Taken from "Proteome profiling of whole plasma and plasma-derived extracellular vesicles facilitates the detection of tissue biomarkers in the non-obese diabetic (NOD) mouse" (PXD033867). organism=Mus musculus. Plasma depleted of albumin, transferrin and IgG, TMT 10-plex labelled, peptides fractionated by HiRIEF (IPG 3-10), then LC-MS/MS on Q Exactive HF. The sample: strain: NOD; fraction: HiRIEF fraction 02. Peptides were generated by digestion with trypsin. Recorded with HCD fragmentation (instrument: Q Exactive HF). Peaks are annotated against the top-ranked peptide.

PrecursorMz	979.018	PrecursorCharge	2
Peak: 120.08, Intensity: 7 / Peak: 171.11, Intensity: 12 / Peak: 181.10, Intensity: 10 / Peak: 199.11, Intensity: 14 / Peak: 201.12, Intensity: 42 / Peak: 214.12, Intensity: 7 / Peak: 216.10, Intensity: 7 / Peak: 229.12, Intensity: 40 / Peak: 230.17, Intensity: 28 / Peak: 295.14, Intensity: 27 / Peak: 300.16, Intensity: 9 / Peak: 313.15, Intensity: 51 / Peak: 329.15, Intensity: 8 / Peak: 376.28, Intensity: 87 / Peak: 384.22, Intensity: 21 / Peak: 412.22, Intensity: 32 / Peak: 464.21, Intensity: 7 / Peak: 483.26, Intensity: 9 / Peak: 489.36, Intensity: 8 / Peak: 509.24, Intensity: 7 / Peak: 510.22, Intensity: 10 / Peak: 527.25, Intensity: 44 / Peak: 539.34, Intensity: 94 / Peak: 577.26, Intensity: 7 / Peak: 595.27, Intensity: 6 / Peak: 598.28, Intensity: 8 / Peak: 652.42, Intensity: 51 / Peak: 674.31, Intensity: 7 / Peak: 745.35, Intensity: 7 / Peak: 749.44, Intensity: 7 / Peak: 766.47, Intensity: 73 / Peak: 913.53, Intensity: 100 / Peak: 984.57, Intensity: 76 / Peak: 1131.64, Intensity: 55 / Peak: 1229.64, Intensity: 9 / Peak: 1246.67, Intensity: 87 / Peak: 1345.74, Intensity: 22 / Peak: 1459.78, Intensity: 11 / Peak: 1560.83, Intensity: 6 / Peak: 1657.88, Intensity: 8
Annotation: 376.28 is y1 +K[TMT6plex], 539.34 is y2 +Y, 652.42 is y3 +L, 766.47 is y4 +N, 913.53 is y5 +F, 984.57 is y6 +A, 1131.64 is y7 +F, 1246.67 is y8 +D, 1345.74 is y9 +V, 1459.78 is y10 +N, 1560.83 is y11 +T, 1657.88 is y12 +P, 229.12 is b2 +DL, 300.16 is b3 +A, 749.44 is y4-NH3, 1229.64 is y8-NH3, 595.27 is b6-NH3, 201.12 is a2, 171.11 is internal-PT-CO, 181.10 is internal-PT-H2O, 199.11 is internal-PT, 214.12 is internal-NV, 216.10 is internal-TN, 295.14 is internal-PTN-H2O, 313.15 is internal-PTN, 329.15 is internal-NVD, 412.22 is internal-PTNV, 527.25 is internal-PTNVD, 674.31 is internal-PTNVDF, 120.08 is immonium F, 230.17 is tag ion
Call: DLAPTNVDFAFNLYK[TMT6plex] (prob. 99%)
Elemental formula: C89[13C]4H138N19[15N]O26
Calculated monoisotopic mass: 1956.0196 Da
Intensity explained: 93%
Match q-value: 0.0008
Order taken from the database: D1-L2